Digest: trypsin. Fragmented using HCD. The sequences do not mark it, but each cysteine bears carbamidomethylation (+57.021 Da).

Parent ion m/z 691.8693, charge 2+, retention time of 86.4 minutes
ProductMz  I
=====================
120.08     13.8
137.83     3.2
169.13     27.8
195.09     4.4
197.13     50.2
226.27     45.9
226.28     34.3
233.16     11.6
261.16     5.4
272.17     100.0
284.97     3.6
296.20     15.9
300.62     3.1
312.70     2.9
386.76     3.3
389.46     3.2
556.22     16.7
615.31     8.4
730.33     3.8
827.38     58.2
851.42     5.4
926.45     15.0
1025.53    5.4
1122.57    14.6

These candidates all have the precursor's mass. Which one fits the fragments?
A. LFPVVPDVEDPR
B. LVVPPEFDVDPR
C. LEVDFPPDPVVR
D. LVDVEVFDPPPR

A = LFPVVPDVEDPR.

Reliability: near certain, 99%
Fragment assignments: 272.17 y2, 615.31 y5, 730.33 y6, 827.38 y7, 926.45 y8, 1025.53 y9, 1122.57 y10, 261.16 b2, 233.16 a2, 169.13 int(PV-CO), 197.13 int(PV), 296.20 int(PVV), 556.22 int(PDVED), 120.08 Imm-F